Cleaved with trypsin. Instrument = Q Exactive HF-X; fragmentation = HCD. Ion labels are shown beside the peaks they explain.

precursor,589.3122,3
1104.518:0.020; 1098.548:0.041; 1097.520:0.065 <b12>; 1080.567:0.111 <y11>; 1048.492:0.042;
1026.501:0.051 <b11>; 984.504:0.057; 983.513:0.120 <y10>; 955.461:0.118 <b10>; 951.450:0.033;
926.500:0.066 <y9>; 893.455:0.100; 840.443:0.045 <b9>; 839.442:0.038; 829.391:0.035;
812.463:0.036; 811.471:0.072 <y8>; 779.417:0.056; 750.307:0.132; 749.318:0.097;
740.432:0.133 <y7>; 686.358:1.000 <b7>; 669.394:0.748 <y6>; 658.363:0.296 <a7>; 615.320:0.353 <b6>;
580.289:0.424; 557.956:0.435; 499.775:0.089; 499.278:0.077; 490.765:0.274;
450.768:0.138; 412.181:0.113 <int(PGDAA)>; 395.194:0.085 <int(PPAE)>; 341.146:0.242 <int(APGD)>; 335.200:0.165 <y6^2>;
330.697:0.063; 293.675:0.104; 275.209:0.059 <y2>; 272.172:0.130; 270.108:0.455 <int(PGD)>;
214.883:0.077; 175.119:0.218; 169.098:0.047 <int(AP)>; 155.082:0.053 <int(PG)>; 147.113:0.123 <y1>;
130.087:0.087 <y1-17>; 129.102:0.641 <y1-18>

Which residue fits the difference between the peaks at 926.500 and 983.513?
gap=57.013; residue=glycine (G); residue mass=57.021

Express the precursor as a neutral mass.
The neutral mass is 1764.915 Da, from (m/z − 1.00728) × 3.

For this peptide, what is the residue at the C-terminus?
Lysine (K)

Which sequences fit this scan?
RQSATAAPGDAAPPAEKK, probability 99%

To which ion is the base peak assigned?
The signal at m/z 686.358 is annotated b7: the first 7 residues (RQSATAA), charge 1+.

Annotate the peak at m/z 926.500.
The signal at m/z 926.500 corresponds to y9, namely the last 9 residues (DAAPPAEKK), charge 1+.

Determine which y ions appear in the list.
y1, y2, y6, y7, y8, y9, y10 and y11.